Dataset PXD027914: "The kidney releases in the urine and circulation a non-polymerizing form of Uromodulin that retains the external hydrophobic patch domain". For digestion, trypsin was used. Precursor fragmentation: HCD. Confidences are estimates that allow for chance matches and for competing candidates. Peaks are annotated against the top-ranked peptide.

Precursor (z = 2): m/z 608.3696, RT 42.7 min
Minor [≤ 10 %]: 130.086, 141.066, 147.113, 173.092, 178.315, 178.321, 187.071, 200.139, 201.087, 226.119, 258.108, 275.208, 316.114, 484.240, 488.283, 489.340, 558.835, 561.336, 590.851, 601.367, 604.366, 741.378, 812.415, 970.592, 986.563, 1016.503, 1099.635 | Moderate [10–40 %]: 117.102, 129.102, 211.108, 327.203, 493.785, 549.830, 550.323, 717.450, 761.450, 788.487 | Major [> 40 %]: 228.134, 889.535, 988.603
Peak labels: y1 +K = 147.113 | y2 +K = 275.208 | y4 +TL = 489.340 | y5 +D = 604.366 | y6 +L = 717.450 | y7 +A = 788.487 | y8 +T = 889.535 | y9 +V = 988.603 | y10^2 +Q = 558.835 | b2 +VQ = 228.134 | b3 +V = 327.203 | y1-18 = 129.102 | y1-17 = 130.086 | y9-18 = 970.592 | y10-17 = 1099.635 | y10-18^2 = 549.830 | y10-17^2 = 550.323 | b2-17 = 211.108 | a2 = 200.139 | internal TA = 173.092
ID: VQVTALDTLKK (75%) / VQVTAIDTLKK (25%)
The I/L forms fit the peaks equally well.
Measured neutral mass: 1214.725 Da